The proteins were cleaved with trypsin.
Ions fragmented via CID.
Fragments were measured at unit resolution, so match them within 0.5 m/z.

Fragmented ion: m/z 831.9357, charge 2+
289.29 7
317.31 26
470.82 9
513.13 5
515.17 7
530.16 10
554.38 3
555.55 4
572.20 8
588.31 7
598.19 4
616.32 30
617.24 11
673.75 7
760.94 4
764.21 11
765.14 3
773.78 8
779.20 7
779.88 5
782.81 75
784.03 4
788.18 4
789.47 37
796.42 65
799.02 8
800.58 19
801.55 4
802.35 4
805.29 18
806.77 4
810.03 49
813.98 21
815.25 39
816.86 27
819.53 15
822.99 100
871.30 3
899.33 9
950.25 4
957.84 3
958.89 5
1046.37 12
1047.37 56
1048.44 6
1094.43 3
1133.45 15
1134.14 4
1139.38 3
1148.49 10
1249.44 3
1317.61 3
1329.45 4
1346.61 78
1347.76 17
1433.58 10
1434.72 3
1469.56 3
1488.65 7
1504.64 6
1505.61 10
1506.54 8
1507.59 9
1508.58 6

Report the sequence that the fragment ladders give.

Precursor m/z = 831.9357, charge = 2+, neutral mass = 1661.857 Da.

y series, read from the C-terminus, beginning at water plus a proton (19.018):
y(n) 530.16: +511.14 = a gap of unknown composition
y(n) 764.21: +234.05 = a mass that would fit A + Y, or F + S, or H + P, or M(+15.99) + S
y(n) 950.25: +186.04 = a mass that would fit W, or A + D, or E + G, or S + V
y(n) 1047.37: +97.12 = P
y(n) 1148.49: +101.12 = T
y(n) 1249.44: +100.95 = T
y(n) 1346.61: +97.17 = P
Subtract the last y ion from the whole peptide (MH+): 316.25 = S with the terminal +229.16

The b ions, taken from the N-terminus, build up from a proton (1.007):
b1 317.31: +316.30 = S with the terminal +229.16
b3 515.17: +197.86 = a mass that would fit P + T, or V + V
b4 616.32: +101.15 = T
b6 800.58: +184.26 = a mass that would fit A + L/I, or P + S
b7 899.33: +98.75 = V
b8 1046.37: +147.04 = F
b9 1133.45: +87.08 = S
b11 1317.61: +184.16 = a mass that would fit A + L/I, or P + S
b13 1488.65: +171.04 = a mass that would fit G + N
What is left from the last b ion to MH+ less water: 156.20 = R

From b 800.58, y 950.25 and the neutral mass: 86.96 = S

Putting the steps together: (+229.16)-SPTTPSVFS[gap 184.16][gap 171.04]R. This is not a full sequence.

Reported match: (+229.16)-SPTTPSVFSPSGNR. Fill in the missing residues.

PS accounts for the 184.16 gap (calc. 184.085).
GN accounts for the 171.04 gap (calc. 171.064).
Whole peptide: calculated 1661.858 Da, measured 1661.857.

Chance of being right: 0.99
Explained peaks: b1 = 317.31 | y5-NH3 = 513.13 | b3 = 515.17 | y5 = 530.16 | a4 = 588.31 | b4-H2O = 598.19 | b4 = 616.32 | y13^2 = 673.75 | y7 = 764.21 | y7+i = 765.14 | b6 = 800.58 | b6+i = 801.55 | prec-H2O^2 = 822.99 | b7 = 899.33 | y9 = 950.25 | b8 = 1046.37 | y10 = 1047.37 | y10+i = 1048.44 | b9 = 1133.45 | y11 = 1148.49 | y12 = 1249.44 | b11 = 1317.61 | y13-NH3 = 1329.45 | y13 = 1346.61 | y13+i = 1347.76 | b13 = 1488.65